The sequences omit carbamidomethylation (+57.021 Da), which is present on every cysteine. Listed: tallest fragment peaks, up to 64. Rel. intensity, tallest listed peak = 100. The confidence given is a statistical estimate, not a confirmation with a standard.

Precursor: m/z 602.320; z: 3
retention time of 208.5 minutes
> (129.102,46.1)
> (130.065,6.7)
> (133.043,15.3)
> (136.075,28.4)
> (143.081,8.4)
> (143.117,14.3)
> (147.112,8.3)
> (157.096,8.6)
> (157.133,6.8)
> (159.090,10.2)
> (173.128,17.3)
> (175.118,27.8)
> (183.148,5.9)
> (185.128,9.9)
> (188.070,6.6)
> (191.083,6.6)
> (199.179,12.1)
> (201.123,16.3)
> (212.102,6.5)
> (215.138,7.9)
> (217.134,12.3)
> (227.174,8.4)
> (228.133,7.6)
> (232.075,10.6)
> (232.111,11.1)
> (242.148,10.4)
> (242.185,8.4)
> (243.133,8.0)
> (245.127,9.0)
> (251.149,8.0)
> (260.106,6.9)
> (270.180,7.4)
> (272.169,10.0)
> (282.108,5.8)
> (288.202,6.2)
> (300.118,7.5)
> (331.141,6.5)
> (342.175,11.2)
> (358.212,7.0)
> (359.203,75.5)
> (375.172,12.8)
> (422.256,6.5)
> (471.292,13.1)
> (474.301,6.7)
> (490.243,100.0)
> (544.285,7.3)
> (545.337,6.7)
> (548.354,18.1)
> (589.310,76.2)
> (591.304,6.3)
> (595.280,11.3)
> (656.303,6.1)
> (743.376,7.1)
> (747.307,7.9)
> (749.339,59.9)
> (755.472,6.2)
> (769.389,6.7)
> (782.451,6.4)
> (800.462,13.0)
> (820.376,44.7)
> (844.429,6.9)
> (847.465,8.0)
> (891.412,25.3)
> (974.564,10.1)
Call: IKNPFLSLAACVMPSR as its M+1 isotope
P(correct): 0.90
Lower-ranked matches: none found
Modified residues: only the fixed ones; Monoisotopic mass: 1802.9535 Da; Bond coverage: 9 of 15; Species: Homo sapiens; Order not shown by the fragments: I1-K2, N3-S7, P14-S15
Annotation:
> (129.102,46.1) (none)
> (130.065,6.7) (none)
> (133.043,15.3) (imm. C(cam))
> (136.075,28.4) (none)
> (143.081,8.4) (internal-AA)
> (143.117,14.3) (none)
> (147.112,8.3) (none)
> (157.096,8.6) (none)
> (157.133,6.8) (internal-LA-CO)
> (159.090,10.2) (none)
> (173.128,17.3) (internal-LS-CO)
> (175.118,27.8) (y1)
> (183.148,5.9) (none)
> (185.128,9.9) (internal-LA)
> (188.070,6.6) (none)
> (191.083,6.6) (none)
> (199.179,12.1) (none)
> (201.123,16.3) (internal-LS)
> (212.102,6.5) (internal-NP)
> (215.138,7.9) (none)
> (217.134,12.3) (internal-PF-CO)
> (227.174,8.4) (none)
> (228.133,7.6) (none)
> (232.075,10.6) (internal-AC)
> (232.111,11.1) (internal-CV-CO)
> (242.148,10.4) (none)
> (242.185,8.4) (b2)
> (243.133,8.0) (none)
> (245.127,9.0) (internal-PF)
> (251.149,8.0) (none)
> (260.106,6.9) (internal-CV)
> (270.180,7.4) (none)
> (272.169,10.0) (none)
> (282.108,5.8) (none)
> (288.202,6.2) (none)
> (300.118,7.5) (none)
> (331.141,6.5) (internal-ACV)
> (342.175,11.2) (y3-NH3)
> (358.212,7.0) (internal-PFL)
> (359.203,75.5) (y3)
> (375.172,12.8) (y6^2)
> (422.256,6.5) (none)
> (471.292,13.1) (none)
> (474.301,6.7) (none)
> (490.243,100.0) (y4)
> (544.285,7.3) (none)
> (545.337,6.7) (none)
> (548.354,18.1) (none)
> (589.310,76.2) (y5)
> (591.304,6.3) (none)
> (595.280,11.3) (none)
> (656.303,6.1) (none)
> (743.376,7.1) (none)
> (747.307,7.9) (none)
> (749.339,59.9) (y6)
> (755.472,6.2) (none)
> (769.389,6.7) (none)
> (782.451,6.4) (b7-H2O)
> (800.462,13.0) (b7)
> (820.376,44.7) (y7)
> (844.429,6.9) (none)
> (847.465,8.0) (none)
> (891.412,25.3) (y8)
> (974.564,10.1) (none)

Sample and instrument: The material is from Homo sapiens. Conditions of this sample: material: glioblastoma cell line cells. Precursor fragmentation: HCD.